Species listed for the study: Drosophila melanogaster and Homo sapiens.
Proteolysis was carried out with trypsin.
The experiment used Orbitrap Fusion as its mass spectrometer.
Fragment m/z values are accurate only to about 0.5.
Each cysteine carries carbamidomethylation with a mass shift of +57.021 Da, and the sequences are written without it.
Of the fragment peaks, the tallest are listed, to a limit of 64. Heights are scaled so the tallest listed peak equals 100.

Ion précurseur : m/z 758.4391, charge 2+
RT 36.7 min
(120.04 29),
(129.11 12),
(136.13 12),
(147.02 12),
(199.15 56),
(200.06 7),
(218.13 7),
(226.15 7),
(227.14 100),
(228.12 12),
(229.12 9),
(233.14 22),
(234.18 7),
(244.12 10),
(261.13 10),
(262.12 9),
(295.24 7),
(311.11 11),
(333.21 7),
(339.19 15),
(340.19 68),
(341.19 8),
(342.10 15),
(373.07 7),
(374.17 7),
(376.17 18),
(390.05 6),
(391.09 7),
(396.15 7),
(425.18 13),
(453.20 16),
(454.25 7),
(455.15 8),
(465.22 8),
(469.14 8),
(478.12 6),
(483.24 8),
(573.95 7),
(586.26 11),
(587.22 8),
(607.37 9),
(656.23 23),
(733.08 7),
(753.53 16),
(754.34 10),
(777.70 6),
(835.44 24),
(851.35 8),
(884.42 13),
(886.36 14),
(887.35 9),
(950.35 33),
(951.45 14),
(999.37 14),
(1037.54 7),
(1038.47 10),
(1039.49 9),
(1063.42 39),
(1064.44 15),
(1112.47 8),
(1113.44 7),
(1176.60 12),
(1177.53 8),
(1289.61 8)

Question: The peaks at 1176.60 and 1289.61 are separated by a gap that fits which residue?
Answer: Gap: 113.01 | Match: leucine or isoleucine (L/I) | Residue mass: 113.08

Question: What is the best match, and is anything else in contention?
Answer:
1. LLLLIDDIEM(ox)IAK, probability 0.99

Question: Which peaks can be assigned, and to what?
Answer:
129.11	y1-H2O
147.02	y1
199.15	a2
218.13	y2
227.14	b2
340.19	b3
453.20	b4
478.12	y4
607.37	y5
835.44	y7
950.35	y8
951.45	y8 iso1
1038.47	b9
1063.42	y9
1064.44	y9 iso1
1176.60	y10
1177.53	y10 iso1
1289.61	y11